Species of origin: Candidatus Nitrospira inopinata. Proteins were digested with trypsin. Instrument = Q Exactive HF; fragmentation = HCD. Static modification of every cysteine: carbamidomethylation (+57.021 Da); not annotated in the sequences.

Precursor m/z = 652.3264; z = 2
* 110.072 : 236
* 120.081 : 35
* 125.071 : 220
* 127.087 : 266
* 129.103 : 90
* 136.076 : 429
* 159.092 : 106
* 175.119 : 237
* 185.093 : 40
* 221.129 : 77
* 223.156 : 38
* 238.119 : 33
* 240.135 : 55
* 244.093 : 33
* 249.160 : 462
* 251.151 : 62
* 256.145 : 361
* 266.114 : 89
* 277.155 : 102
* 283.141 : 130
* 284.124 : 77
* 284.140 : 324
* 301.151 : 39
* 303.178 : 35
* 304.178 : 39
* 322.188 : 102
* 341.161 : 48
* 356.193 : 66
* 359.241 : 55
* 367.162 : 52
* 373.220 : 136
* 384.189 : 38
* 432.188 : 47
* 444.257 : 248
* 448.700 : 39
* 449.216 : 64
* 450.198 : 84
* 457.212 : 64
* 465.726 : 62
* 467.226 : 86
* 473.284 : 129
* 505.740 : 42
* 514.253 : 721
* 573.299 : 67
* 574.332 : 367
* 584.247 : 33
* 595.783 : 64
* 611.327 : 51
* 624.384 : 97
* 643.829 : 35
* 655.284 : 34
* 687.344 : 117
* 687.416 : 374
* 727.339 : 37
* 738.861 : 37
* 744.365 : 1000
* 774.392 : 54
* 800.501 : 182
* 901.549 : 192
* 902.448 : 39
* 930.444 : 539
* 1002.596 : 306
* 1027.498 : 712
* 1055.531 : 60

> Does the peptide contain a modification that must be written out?
No, nothing to report.

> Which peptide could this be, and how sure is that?
IYPWGNEAPTR, probability 99%

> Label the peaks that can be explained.
136.076 -> imm. Y; 159.092 -> imm. W; 175.119 -> y1; 244.093 -> int NE; 249.160 -> a2; 256.145 -> int PW-CO; 277.155 -> b2; 284.140 -> int PW; 341.161 -> int PWG; 373.220 -> y3; 444.257 -> y4; 457.212 -> y8-NH3(2+); 465.726 -> y8(2+); 505.740 -> y9-NH3(2+); 514.253 -> y9(2+); 573.299 -> y5; 584.247 -> int PWGNE; 595.783 -> y10(2+); 655.284 -> int PWGNEA; 687.344 -> y6; 727.339 -> y7-NH3; 744.365 -> y7; 930.444 -> y8; 1027.498 -> y9

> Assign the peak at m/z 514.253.
The peak at m/z 514.253 is assigned to y9(2+), which represents the last 9 residues (PWGNEAPTR), charge 2+.

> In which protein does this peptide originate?
Sulfatase-modifying factor enzyme-like domain-containing protein (NITINOP_0602, A0A0S4KQG7), residues 299 to 309.

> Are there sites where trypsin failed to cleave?
No site was missed.